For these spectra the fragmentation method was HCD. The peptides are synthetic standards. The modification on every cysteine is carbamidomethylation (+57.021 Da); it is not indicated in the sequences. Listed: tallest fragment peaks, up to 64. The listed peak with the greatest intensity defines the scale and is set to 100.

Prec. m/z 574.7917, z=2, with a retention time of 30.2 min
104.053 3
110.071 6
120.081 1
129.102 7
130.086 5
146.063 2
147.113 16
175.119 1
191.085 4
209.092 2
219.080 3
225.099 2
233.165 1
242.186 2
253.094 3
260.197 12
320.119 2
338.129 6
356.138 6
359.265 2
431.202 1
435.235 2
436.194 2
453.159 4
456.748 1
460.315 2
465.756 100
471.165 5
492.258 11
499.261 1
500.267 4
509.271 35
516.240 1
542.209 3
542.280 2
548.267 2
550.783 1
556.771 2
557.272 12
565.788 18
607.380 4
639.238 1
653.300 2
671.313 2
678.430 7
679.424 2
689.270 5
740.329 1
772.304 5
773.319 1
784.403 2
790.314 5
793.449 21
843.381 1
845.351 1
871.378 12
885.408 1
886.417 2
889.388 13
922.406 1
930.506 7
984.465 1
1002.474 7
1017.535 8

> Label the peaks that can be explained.
147.113 y1, 260.197 y2, 359.265 y3, 460.315 y4, 607.380 y5, 793.449 y7, 930.506 y8, 465.756 y8++, 1017.535 y9, 509.271 y9++, 219.080 b2, 356.138 b3, 471.165 b4, 542.209 b5, 689.270 b6, 790.314 b7, 889.388 b8, 1002.474 b9, 129.102 y1-H2O, 130.086 y1-NH3, 242.186 y2-H2O, 456.748 y8-H2O++, 500.267 y9-H2O++, 338.129 b3-H2O, 453.159 b4-H2O, 772.304 b7-H2O, 871.378 b8-H2O, 436.194 b8-H2O++, 984.465 b9-H2O, 191.085 a2, 565.788 parent-H2O++, 225.099 int. SH, 253.094 int. HD, 104.053 imm. M, 110.071 imm. H, 120.081 imm. F

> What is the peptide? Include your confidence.
MSHDAFTVIK (99%)

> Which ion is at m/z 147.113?
Ion y1 is the peak at m/z 147.113: the last residue (K), charge 1+.

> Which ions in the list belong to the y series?
y1, y2, y3, y4, y5, y7, y8 and y9.